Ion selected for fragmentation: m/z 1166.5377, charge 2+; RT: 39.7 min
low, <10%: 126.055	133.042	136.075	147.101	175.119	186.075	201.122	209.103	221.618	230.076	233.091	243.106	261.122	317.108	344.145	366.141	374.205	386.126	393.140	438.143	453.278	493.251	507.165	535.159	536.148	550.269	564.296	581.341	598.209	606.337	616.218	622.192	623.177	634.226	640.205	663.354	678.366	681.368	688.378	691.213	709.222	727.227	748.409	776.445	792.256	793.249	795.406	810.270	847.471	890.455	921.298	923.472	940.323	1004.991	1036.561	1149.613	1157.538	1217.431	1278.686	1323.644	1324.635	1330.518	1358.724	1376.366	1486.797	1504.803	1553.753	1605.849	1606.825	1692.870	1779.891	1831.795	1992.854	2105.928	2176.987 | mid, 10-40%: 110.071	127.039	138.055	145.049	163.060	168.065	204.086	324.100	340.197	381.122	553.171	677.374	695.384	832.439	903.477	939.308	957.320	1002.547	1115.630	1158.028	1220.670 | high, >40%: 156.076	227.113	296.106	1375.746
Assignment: C(cam)YGGDSSTEPYIVAHNQLLAH - 0.99
Formula: C101H150N28O34S; Calculated mass: 2331.0590 Da; Error: +0.8 ppm; Matched intensity: 68%; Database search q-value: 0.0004; Stretches of unproven order: C1-Y2
Identified fragments:
ion	m/z
y1	156.076
y12	1375.746
y2	227.113
a2	296.106
y8	903.477
H immonium	110.071
y9	1002.547
b5	553.171
y7	832.439
b2	324.100
y3	340.197
y6	695.384
b3	381.122
precursor-NH3^2+	1158.028
b9-H2O	939.308
b9	957.320
y10	1115.630
YGGD internal	393.140
y2-H2O	209.103
y12^2+	688.378
precursor-H2O^2+	1157.538
GGDS internal	317.108
y13	1504.803
b4	438.143
b6	640.205
y4	453.278
y19^2+	1004.991
y14	1605.849
b6-H2O	622.192
y16^2+	890.455
b5-H2O	535.159
b8-H2O	810.270
a1	133.042
y16	1779.891
y5	581.341
b7-H2O	709.222
PYI internal	374.205
y13-H2O	1486.797
b20	2176.987
y11	1278.686
y12-NH3	1358.724
PY internal	261.122
Y immonium	136.075
b11	1217.431
HNQL internal	493.251
b12	1330.518
GGD internal	230.076
PYIVAH internal	681.368
y6-NH3	678.366
b7	727.227
NQ internal	243.106
y15	1692.870
b18	1992.854
b19	2105.928

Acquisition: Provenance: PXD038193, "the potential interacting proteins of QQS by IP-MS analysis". Sample origin: Arabidopsis thaliana. The peptides result from digestion with trypsin. The fragmentation method was HCD, and the measurements were made on LTQ.